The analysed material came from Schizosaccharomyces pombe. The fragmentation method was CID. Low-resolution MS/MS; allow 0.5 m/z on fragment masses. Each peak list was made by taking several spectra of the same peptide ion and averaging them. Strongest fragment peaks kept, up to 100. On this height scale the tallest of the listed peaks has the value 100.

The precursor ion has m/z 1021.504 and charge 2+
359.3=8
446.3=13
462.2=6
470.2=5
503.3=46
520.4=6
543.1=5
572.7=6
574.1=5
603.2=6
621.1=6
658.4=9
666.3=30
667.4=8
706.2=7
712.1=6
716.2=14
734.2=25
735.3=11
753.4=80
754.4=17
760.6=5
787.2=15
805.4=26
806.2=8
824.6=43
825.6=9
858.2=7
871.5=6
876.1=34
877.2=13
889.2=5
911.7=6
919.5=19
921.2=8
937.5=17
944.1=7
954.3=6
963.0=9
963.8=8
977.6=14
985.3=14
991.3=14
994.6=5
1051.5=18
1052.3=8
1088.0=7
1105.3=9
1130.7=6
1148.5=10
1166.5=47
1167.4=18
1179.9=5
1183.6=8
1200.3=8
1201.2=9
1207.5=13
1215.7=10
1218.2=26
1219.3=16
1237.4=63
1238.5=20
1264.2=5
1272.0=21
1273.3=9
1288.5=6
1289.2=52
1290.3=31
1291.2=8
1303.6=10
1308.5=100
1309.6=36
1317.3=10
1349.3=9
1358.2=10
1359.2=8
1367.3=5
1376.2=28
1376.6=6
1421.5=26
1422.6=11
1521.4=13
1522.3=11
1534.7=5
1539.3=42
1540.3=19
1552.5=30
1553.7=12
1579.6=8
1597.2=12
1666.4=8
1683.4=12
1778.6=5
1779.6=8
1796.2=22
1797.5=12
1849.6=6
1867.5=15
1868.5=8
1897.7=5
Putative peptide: FADGVMIAADNLASYGSLAR
ID confidence: 99%
Other candidates: none found
Elemental formula: C89H140N24O29S
Monoisotopic mass: 2040.9939 Da
Explained intensity: 72%
Protein: Probable proteasome subunit beta type-7 (SPBC577.10, Q9USQ9)
Residues: 51-70
Interpreted peaks:
1308.5  y13
753.4  y7
1237.4  y12
1289.2  b13
1166.5  y11
503.3  y5
824.6  y8
1539.3  b15
1309.6  y13 isotope
876.1  b9
1290.3  b13 isotope
666.3  y6
1552.5  y15
1421.5  y14
805.4  b8
1218.2  b12
734.2  b7
1238.5  y12 isotope
1540.3  b15 isotope
1051.5  y10
1167.4  y11 isotope
754.4  y7 isotope
937.5  y9
1219.3  b12 isotope
787.2  b8-H2O
1867.5  b19
991.3  b10
716.2  b7-H2O
877.2  b9 isotope
446.3  y4
1553.7  y15 isotope
1683.4  b17
735.3  b7 isotope
1422.6  y14 isotope
1148.5  y11-H2O
825.6  y8 isotope
1105.3  b11
667.4  y6 isotope
359.3  y3
1200.3  b12-H2O
1052.3  y10 isotope
1579.6  b16-NH3
1779.6  b18-NH3
1868.5  b19 isotope
706.2  a7
858.2  b9-H2O
1849.6  b19-H2O
462.2  a5
621.1  b6
1376.6  b14
603.2  b6-H2O
1778.6  b18-H2O
1534.7  y15-H2O